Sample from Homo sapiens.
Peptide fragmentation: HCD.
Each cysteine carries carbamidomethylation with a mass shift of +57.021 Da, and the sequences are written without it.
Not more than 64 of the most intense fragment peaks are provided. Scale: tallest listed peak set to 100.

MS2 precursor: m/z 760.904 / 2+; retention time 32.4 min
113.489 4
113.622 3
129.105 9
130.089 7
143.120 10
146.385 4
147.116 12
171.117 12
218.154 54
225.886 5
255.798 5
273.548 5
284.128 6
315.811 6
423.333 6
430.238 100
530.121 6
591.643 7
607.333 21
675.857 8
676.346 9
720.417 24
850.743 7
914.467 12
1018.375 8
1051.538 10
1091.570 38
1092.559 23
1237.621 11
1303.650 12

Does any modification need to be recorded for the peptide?
Yes, this peptide carries deamidation on N12.

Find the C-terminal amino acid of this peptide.
Lysine (K)

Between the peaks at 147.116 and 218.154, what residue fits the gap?
The separation is 71.038, consistent with alanine (A) at residue mass 71.037.

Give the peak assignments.
147.12 (y1), 218.15 (y2), 430.24 (y4), 1051.54 (y9), 1237.62 (y11), 675.86 (y12^2), 720.42 (b7), 1091.57 (b10), 1303.65 (b12), 143.12 (a2)

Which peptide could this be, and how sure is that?
* AVLDAHLKQDPN[Deamidated]AK (high, 99%)

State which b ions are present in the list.
b7, b10 and b12.

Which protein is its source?
S-adenosylmethionine synthase isoform type-1 (MAT1A, Q00266), residues 40 to 53.